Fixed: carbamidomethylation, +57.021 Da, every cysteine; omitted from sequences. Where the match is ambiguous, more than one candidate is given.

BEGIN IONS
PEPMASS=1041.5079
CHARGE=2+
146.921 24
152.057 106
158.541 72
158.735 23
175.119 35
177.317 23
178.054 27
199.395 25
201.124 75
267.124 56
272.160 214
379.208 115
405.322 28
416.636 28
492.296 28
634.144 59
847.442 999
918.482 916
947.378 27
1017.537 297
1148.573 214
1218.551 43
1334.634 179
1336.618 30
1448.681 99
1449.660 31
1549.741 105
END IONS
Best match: TVAFNTNGEMVAPNGSIGFR 99%
Calculated monoisotopic mass: 2081.0000 Da
Precursor mass error: +0.6 ppm
Bond coverage: 12 of 19
Organism: Escherichia coli
Observed mass: 2081.001 Da
Ions assigned: 175.12 = y1; 201.12 = b2; 272.16 = b3; 379.21 = y3; 492.30 = y4; 847.44 = y8; 918.48 = y9; 1017.54 = y10; 1148.57 = y11; 1218.55 = b12-NH3; 1334.63 = y13; 1448.68 = y14; 1549.74 = y15

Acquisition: Sample organism: Escherichia coli. The sample: strain: chi1488 (minicell-producing); material: minicells (cell poles); extract: anti-GFP pull-down of MS2-GFP-bound RNA, on-bead tryptic digest. The peptides come from proteins digested with trypsin. The mass spectrometer was Q Exactive Plus. Fragments with a clear isotope pattern were recalculated as singly charged ions.